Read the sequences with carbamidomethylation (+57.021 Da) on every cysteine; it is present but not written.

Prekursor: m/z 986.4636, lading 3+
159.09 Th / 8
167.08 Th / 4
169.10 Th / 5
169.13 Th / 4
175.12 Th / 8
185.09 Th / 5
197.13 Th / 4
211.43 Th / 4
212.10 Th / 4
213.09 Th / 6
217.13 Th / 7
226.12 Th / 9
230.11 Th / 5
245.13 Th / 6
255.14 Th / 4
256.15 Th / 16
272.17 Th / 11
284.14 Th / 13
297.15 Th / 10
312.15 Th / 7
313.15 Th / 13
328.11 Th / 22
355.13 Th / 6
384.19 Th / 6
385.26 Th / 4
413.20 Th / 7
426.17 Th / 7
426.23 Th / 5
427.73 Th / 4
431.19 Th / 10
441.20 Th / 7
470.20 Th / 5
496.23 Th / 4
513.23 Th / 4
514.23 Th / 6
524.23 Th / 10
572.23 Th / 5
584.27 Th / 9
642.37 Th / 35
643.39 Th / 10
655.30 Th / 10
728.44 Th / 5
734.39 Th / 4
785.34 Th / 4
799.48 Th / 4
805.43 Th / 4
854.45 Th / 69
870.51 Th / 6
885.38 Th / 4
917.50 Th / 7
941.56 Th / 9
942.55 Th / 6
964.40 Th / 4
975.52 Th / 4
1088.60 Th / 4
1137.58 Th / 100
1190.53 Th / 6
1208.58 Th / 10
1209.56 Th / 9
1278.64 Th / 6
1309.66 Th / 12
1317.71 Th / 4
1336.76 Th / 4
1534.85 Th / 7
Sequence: LLDDGFGMDPFPDDLTAPWPDWALPR (prob. 90%)
PTMs: none | Formula: C138H193N31O40S | Precursor error: -1.8 ppm | Cleavages seen: 8 of 25 | Protein match: Heat shock protein beta-8 (Hspb8, G3GU64) | Residues: 30-55
Annotation:
159.09 Th / 8 [imm W]
167.08 Th / 4 [unassigned]
169.10 Th / 5 [int. AP]
169.13 Th / 4 [unassigned]
175.12 Th / 8 [y1]
185.09 Th / 5 [int. DP-CO]
197.13 Th / 4 [unassigned]
211.43 Th / 4 [unassigned]
212.10 Th / 4 [unassigned]
213.09 Th / 6 [int. DP]
217.13 Th / 7 [int. PF-CO]
226.12 Th / 9 [unassigned]
230.11 Th / 5 [unassigned]
245.13 Th / 6 [int. PF]
255.14 Th / 4 [y2-NH3]
256.15 Th / 16 [int. PW-CO]
272.17 Th / 11 [y2]
284.14 Th / 13 [int. PW]
297.15 Th / 10 [unassigned]
312.15 Th / 7 [unassigned]
313.15 Th / 13 [unassigned]
328.11 Th / 22 [int. PDD]
355.13 Th / 6 [unassigned]
384.19 Th / 6 [unassigned]
385.26 Th / 4 [y3]
413.20 Th / 7 [unassigned]
426.17 Th / 7 [unassigned]
426.23 Th / 5 [unassigned]
427.73 Th / 4 [y7++]
431.19 Th / 10 [unassigned]
441.20 Th / 7 [int. PDDL]
470.20 Th / 5 [int. PDWA]
496.23 Th / 4 [b5-H2O]
513.23 Th / 4 [unassigned]
514.23 Th / 6 [unassigned]
524.23 Th / 10 [unassigned]
572.23 Th / 5 [int. PFPDD]
584.27 Th / 9 [unassigned]
642.37 Th / 35 [y5]
643.39 Th / 10 [unassigned]
655.30 Th / 10 [unassigned]
728.44 Th / 5 [unassigned]
734.39 Th / 4 [unassigned]
785.34 Th / 4 [unassigned]
799.48 Th / 4 [unassigned]
805.43 Th / 4 [unassigned]
854.45 Th / 69 [y7]
870.51 Th / 6 [unassigned]
885.38 Th / 4 [unassigned]
917.50 Th / 7 [unassigned]
941.56 Th / 9 [unassigned]
942.55 Th / 6 [unassigned]
964.40 Th / 4 [b9]
975.52 Th / 4 [unassigned]
1088.60 Th / 4 [unassigned]
1137.58 Th / 100 [y9]
1190.53 Th / 6 [b11-H2O]
1208.58 Th / 10 [unassigned]
1209.56 Th / 9 [unassigned]
1278.64 Th / 6 [unassigned]
1309.66 Th / 12 [y11]
1317.71 Th / 4 [unassigned]
1336.76 Th / 4 [unassigned]
1534.85 Th / 7 [unassigned]

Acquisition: Species sampled: Cricetulus griseus. Sample conditions: strain: CHO cells; material: cells; extract: membrane fraction. Peptides were produced with trypsin as the protease. For these measurements the instrument was Q Exactive HF. These are deconvoluted peaks, so an ion of higher charge, the precursor included, can appear at its 1+ m/z.